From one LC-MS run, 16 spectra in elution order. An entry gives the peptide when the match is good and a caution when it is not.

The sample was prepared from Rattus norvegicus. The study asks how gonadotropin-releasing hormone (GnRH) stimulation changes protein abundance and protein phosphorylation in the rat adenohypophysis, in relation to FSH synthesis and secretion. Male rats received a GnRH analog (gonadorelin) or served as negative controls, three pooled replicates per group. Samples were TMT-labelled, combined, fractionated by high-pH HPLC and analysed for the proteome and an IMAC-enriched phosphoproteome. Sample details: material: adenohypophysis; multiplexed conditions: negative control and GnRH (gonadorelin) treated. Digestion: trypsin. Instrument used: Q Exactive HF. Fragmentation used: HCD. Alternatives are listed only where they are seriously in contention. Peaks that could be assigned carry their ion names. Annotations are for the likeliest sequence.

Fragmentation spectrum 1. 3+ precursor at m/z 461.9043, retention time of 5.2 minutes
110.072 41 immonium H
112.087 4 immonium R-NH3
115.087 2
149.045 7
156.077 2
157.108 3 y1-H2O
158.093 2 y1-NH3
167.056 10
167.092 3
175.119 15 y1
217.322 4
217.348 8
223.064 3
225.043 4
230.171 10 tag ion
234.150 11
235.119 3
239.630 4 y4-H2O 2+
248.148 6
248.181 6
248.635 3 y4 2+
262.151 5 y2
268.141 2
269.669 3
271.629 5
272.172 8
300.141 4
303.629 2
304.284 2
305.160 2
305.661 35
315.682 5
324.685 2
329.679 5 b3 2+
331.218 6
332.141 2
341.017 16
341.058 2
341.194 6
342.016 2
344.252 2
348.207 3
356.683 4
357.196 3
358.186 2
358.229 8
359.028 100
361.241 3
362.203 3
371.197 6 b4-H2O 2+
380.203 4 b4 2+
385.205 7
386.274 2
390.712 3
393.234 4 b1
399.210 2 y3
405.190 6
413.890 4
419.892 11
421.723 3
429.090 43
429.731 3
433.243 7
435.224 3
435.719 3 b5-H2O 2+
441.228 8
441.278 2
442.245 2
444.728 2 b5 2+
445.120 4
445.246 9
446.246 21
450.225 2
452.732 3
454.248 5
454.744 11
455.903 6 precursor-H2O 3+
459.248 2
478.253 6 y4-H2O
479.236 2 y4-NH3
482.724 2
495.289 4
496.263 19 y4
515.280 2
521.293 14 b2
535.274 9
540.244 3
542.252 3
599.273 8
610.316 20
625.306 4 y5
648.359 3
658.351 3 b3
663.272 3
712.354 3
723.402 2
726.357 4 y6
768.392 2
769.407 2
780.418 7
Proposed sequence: [TMT6plex]-YQHTEPHSR
Chance of being right: 0.99
Competing matches: none close
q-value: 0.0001; Protein match: Cysteine-rich secretory protein LCCL domain containing 2 (Crispld2, A0A0G2JUW3)
Apparently also in the isolation window: [TMT6plex]-QHDLGHM[Oxidation]M[Oxidation]R [z=3] - b2 495.289, b3 610.316, y5 663.272, b4 723.402, b5 780.418

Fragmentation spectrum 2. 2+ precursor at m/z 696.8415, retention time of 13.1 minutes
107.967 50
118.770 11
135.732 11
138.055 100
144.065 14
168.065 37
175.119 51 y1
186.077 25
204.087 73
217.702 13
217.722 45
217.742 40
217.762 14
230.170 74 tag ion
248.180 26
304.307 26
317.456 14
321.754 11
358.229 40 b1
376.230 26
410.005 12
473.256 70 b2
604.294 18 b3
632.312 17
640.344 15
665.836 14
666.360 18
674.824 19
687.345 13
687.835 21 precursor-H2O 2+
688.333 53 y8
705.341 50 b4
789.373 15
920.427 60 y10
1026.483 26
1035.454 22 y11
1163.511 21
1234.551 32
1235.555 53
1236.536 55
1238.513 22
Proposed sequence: [TMT6plex]-QDMTPGGTSGGR
Chance of being right: 0.90
Competing matches: none close
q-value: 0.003; Protein match: LDL receptor related protein 10 (Lrp10, F7F3K1)

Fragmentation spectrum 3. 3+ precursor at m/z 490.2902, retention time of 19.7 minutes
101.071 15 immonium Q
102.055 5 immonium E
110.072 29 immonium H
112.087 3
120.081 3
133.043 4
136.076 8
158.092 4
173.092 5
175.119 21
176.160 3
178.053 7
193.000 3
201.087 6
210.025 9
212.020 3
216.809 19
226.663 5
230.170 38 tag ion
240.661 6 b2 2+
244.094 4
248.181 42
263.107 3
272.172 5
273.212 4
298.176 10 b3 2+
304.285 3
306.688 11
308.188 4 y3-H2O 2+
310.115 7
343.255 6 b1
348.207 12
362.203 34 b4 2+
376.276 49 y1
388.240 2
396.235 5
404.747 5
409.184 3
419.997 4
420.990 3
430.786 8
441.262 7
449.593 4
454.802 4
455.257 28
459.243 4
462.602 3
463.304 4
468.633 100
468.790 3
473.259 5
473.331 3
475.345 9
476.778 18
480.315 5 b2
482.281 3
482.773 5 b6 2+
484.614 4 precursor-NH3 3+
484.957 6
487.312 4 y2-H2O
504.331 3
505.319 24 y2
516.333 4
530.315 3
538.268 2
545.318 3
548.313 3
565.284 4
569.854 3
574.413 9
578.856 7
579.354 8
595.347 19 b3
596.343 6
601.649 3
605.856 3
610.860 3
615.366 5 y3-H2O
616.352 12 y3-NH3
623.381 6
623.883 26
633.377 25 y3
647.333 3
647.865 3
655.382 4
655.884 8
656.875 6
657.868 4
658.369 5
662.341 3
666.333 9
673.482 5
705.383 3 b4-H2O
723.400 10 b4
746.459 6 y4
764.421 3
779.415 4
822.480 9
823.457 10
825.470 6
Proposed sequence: [TMT6plex]-IHDQIQEK[TMT6plex]
Chance of being right: 0.99
Competing matches: none close
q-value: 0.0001

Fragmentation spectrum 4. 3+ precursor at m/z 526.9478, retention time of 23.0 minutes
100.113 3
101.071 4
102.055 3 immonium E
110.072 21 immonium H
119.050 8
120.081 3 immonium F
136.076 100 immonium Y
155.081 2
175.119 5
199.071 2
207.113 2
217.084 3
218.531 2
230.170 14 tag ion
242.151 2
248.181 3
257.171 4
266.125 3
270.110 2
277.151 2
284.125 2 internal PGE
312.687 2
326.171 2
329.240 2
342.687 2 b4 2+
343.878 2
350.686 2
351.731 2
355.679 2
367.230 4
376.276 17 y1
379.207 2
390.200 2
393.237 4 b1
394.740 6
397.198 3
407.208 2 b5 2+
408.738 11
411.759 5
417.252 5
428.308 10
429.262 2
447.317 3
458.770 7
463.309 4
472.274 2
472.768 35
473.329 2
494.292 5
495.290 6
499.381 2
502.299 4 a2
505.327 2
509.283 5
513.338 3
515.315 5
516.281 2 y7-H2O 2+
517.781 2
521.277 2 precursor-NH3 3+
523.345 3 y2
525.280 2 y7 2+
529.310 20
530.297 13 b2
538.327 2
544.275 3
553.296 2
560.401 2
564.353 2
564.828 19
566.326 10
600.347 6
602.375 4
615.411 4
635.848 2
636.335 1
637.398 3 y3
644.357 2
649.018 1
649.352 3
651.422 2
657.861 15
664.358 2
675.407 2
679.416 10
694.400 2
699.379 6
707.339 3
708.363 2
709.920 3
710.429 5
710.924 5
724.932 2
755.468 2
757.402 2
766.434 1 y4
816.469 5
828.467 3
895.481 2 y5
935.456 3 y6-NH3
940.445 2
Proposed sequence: [TMT6plex]-YHPGEENFK[TMT6plex]
Chance of being right: 0.99
Competing matches: none close
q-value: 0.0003; Protein match: Zinc fingers and homeoboxes protein 1 (Zhx1, Q8R515)

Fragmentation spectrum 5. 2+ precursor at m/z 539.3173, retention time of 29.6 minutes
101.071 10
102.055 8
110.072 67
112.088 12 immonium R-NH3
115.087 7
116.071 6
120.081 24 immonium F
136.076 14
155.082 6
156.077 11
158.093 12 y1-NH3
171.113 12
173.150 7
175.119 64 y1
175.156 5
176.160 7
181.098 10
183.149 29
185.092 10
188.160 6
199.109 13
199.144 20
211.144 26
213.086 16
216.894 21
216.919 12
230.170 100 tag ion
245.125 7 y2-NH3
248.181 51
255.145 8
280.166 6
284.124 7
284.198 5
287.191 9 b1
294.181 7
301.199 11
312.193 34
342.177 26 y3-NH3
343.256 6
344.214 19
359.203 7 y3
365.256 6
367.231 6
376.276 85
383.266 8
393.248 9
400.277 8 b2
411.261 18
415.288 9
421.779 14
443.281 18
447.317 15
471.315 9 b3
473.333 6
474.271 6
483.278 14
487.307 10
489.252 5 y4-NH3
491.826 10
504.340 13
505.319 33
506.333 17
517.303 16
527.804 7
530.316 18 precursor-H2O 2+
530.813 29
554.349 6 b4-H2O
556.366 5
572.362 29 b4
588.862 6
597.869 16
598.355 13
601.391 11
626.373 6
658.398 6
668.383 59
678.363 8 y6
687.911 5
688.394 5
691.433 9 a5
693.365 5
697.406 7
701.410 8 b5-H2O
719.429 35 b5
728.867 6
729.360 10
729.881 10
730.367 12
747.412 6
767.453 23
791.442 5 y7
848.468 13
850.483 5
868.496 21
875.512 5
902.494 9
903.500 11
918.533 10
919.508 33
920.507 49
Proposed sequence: [TMT6plex]-GLATFPSR
Chance of being right: 0.99
Competing matches: none close
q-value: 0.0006; Protein match: AT hook, DNA binding motif, containing 1 (Ahdc1, D4A5R3)

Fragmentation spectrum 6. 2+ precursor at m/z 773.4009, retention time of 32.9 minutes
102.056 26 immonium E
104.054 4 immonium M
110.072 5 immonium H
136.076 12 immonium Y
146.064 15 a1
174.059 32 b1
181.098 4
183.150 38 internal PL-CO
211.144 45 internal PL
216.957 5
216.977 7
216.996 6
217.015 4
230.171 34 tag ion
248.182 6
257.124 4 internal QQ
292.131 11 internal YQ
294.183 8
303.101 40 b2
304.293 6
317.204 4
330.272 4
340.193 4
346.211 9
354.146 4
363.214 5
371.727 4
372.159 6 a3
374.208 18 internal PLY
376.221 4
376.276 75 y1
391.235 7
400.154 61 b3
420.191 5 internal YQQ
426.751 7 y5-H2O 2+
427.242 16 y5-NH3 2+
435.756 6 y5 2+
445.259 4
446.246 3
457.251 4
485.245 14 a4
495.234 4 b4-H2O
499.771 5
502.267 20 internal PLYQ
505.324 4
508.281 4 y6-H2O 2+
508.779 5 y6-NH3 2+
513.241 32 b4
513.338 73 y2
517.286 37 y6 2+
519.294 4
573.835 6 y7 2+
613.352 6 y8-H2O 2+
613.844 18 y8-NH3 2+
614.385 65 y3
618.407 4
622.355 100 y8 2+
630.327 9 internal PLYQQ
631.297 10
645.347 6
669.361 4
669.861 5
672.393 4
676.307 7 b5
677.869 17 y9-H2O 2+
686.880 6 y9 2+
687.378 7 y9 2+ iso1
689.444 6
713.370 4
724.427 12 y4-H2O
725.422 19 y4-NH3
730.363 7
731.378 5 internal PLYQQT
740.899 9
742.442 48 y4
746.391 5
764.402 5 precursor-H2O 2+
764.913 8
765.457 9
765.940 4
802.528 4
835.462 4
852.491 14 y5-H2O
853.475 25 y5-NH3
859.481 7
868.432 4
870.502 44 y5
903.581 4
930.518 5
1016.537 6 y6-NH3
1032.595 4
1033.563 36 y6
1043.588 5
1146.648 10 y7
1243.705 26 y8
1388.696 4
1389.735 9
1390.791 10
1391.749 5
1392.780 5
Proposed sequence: [Acetyl]-MEPLYQQTHK[TMT6plex]
Chance of being right: 0.99
Competing matches: none close
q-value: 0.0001; Protein match: Golgi SNAP receptor complex member 2 (Gosr2, O35165)

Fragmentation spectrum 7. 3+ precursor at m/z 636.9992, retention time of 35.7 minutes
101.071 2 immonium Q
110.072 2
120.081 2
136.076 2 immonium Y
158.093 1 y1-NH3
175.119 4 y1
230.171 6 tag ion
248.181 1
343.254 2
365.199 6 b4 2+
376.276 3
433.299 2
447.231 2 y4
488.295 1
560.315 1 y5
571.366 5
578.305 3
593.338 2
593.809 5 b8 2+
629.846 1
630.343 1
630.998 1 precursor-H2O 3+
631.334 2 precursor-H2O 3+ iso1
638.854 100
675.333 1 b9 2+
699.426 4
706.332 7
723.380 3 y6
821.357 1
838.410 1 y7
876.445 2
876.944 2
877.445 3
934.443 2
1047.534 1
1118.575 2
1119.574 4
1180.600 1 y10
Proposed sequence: [TMT6plex]-MRPDTLQDYIGQSR
Chance of being right: 0.90
Competing matches: none close
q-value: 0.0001; Protein match: ATPase WRNIP1 (Wrnip1, Q8CG07)

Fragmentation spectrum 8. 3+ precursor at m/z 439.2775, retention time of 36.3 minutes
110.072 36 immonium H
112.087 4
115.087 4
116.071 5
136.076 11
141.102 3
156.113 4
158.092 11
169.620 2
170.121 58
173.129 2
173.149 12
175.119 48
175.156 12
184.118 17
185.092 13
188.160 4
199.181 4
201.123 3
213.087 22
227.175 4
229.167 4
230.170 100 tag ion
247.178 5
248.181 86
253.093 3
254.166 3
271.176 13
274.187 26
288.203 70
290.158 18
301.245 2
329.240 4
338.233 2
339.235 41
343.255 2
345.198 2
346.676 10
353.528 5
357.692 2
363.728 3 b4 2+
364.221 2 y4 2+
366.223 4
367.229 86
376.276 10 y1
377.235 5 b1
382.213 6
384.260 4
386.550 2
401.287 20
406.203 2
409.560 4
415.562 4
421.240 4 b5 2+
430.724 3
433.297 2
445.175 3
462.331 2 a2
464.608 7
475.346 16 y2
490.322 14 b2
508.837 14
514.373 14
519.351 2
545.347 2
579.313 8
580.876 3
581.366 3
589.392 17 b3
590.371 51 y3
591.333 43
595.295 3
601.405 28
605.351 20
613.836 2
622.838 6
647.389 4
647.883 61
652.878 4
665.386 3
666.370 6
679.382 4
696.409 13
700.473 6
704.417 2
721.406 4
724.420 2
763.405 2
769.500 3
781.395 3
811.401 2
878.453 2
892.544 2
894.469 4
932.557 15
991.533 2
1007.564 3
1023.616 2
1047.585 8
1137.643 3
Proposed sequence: [TMT6plex]-FLVHDVK[TMT6plex]
Chance of being right: 0.90
Competing matches: none close
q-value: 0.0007

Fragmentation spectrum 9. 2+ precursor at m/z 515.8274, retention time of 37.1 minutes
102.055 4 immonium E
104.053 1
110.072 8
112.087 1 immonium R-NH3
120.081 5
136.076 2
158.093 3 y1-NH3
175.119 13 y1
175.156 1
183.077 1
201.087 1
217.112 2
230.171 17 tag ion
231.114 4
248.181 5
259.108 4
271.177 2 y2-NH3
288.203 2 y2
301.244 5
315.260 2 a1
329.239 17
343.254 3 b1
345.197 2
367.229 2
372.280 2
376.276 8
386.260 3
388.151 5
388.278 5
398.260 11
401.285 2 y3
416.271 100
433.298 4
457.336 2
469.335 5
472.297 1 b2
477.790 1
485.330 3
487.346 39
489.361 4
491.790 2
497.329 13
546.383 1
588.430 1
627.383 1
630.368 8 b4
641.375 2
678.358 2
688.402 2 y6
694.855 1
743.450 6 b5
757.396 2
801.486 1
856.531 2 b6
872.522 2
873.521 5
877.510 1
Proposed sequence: [TMT6plex]-LEGTLLR
Chance of being right: 0.50
Competing matches: none close

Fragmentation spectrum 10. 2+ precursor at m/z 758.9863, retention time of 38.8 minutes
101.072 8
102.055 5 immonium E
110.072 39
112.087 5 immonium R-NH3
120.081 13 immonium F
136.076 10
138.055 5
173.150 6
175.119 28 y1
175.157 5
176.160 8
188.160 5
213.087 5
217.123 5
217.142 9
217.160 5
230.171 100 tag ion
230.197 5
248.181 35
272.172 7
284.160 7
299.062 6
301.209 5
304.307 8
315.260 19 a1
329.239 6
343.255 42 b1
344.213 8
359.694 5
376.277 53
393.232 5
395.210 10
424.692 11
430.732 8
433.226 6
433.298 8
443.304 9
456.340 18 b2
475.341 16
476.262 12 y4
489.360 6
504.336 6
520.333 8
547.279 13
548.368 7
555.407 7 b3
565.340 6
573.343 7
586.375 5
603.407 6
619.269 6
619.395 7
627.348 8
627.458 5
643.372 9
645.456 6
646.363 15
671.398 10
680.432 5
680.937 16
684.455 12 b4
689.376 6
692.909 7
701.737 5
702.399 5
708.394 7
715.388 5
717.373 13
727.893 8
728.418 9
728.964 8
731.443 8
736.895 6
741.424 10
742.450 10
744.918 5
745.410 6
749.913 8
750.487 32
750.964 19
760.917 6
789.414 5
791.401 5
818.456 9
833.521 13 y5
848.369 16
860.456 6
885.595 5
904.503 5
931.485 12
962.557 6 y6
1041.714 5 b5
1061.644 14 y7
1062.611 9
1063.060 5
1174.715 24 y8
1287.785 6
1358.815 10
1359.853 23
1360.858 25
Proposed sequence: [TMT6plex]-IIVEK[TMT6plex]PFGR
Chance of being right: 0.99
Competing matches: none close
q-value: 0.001; Protein match: Glucose-6-phosphate 1-dehydrogenase (G6pdx, P05370)

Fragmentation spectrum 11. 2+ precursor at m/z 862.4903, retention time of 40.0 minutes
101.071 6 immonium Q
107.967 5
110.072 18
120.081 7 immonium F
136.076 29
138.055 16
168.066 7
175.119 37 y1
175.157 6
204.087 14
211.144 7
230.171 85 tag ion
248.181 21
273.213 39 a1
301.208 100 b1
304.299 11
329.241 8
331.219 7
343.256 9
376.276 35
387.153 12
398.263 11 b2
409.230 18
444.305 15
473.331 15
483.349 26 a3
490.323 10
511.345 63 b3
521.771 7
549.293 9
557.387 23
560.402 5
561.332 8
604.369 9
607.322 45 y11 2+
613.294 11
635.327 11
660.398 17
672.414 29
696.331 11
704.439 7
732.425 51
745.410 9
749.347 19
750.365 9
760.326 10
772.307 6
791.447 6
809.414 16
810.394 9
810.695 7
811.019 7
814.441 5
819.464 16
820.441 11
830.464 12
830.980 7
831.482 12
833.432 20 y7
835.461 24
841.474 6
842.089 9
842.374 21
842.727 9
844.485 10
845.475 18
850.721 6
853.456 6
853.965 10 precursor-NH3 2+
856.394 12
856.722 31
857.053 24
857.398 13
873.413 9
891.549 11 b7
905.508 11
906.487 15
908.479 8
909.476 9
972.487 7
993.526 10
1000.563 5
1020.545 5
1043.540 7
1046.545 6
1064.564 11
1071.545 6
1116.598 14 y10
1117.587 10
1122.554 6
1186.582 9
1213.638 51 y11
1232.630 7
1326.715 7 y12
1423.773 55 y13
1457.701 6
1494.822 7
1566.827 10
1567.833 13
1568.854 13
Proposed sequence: [TMT6plex]-APLPPSVPSQFQAR
Chance of being right: 0.90
Competing matches: none close
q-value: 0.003; Protein match: Neurosecretory protein VGF (Vgf, P20156)

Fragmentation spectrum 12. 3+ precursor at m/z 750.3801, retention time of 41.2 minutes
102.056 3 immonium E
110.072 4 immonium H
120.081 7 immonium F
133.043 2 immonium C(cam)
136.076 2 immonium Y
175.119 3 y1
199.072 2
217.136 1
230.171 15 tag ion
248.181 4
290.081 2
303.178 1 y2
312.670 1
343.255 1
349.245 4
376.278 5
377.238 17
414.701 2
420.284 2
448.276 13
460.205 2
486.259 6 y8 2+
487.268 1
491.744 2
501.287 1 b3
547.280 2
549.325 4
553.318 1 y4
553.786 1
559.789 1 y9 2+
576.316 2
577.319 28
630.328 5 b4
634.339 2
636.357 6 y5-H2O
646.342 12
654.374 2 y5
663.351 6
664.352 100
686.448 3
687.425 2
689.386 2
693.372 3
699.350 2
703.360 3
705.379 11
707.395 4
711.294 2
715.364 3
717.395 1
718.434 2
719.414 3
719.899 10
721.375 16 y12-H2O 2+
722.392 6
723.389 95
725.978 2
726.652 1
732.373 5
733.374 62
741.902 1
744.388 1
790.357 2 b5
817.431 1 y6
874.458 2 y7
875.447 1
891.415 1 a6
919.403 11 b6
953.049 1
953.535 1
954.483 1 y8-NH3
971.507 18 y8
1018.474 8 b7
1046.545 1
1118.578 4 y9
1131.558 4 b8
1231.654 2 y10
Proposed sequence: [TMT6plex]-AEAEC[Carbamidomethyl]EVLFPGYTHLQR
Chance of being right: 0.99
Competing matches: none close
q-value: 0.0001; Protein match: Argininosuccinate lyase (Asl, P20673)

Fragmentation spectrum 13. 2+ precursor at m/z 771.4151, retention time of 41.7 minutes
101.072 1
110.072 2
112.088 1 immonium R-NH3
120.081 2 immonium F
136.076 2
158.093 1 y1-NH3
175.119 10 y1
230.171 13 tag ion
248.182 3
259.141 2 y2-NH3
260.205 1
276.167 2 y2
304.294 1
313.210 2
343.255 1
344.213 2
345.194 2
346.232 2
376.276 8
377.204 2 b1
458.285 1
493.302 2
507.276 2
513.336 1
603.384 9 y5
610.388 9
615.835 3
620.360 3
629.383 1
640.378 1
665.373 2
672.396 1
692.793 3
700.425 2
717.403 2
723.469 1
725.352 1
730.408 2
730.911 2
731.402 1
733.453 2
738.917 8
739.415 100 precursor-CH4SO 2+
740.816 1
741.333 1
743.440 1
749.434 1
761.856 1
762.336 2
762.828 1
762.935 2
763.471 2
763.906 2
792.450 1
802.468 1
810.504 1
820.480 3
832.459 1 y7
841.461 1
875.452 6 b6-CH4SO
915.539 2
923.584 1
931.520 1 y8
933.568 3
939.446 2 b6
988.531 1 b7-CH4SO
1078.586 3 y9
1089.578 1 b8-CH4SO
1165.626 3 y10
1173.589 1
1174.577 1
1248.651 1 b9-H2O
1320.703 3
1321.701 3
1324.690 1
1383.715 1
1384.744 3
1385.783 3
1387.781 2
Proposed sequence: [TMT6plex]-M[Oxidation]SFVNDLTITR
Chance of being right: 0.90
Competing matches: none close
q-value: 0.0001
Apparently also in the isolation window: [TMT6plex]-NYLLSLPHK[TMT6plex] [z=2] - y1 376.276, b2 507.276, y2 513.336, y3 610.388, b3 620.360, y4 723.469, y5 810.504, b5 820.480, y6 923.584, b6 933.568

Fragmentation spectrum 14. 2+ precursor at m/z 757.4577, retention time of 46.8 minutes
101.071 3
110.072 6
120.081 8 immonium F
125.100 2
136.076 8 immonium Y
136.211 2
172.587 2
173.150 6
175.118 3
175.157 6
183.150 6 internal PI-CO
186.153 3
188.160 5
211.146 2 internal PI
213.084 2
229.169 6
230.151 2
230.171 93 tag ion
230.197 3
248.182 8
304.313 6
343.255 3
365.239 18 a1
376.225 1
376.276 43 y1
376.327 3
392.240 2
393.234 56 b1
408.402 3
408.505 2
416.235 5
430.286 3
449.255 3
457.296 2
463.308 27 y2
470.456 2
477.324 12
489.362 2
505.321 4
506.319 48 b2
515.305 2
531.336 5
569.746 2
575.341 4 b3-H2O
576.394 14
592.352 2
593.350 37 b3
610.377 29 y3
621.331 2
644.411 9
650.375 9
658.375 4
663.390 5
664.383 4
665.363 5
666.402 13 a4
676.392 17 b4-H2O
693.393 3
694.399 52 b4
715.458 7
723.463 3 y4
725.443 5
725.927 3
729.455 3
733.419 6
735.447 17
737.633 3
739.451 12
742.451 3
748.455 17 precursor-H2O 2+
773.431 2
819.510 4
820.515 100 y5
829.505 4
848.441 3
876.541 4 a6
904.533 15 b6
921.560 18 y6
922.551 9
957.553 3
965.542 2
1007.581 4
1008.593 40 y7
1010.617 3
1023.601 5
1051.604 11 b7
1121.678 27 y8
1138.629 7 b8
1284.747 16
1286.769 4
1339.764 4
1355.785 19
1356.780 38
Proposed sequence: [TMT6plex]-YLSTPIFSK[TMT6plex]
Chance of being right: 0.99
Competing matches: none close
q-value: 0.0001

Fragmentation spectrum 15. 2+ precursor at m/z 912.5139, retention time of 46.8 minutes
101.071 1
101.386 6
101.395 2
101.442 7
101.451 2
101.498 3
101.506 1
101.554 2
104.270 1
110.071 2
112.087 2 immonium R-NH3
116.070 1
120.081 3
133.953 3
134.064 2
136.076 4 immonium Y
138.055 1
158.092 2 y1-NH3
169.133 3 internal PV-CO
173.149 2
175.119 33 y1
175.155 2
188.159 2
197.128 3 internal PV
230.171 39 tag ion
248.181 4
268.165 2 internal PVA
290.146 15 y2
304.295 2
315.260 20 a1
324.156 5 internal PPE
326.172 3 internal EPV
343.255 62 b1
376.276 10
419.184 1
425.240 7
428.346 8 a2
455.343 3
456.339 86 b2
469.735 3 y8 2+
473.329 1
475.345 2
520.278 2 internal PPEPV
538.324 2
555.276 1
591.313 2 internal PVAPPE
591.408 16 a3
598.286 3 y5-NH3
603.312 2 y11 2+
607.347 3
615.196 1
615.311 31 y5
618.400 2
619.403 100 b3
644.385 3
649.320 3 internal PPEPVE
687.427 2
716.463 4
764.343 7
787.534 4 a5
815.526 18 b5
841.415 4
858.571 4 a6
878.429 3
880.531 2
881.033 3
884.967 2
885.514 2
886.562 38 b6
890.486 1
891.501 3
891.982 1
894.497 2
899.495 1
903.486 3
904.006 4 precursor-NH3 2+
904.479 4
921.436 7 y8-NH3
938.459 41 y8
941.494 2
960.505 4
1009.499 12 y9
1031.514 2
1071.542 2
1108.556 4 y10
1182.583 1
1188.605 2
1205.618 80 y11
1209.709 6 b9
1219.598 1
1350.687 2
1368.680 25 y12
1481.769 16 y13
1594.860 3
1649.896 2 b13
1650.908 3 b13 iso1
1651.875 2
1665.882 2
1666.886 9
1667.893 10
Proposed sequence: [TMT6plex]-LLYPVAPPEPVEDR
Chance of being right: 0.99
Competing matches: none close
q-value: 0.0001; Protein match: Ras GTPase-activating protein 1 (Rasa1, P50904)

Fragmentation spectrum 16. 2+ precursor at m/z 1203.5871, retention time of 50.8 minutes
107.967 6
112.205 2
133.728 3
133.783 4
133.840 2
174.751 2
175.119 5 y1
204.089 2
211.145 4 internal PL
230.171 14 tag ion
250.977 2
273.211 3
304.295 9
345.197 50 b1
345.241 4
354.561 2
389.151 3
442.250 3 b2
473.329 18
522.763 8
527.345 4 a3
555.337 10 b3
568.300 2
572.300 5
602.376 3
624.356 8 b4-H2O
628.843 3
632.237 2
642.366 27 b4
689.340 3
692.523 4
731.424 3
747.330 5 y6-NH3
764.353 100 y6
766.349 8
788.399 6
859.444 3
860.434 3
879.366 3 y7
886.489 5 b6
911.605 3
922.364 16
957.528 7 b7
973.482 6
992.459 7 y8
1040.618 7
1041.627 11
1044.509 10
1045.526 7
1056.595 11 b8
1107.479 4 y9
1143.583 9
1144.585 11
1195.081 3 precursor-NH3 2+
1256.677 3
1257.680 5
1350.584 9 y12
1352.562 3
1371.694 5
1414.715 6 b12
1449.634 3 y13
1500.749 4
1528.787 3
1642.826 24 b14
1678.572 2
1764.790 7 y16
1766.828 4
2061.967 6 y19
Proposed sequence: [TMT6plex]-DPLSPFAVGGEDLDPFGC[Carbamidomethyl]QR
Chance of being right: 0.99
Competing matches: none close
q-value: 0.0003; Protein match: Proteasome inhibitor PI31 subunit (Psmf1, Q5XIU5)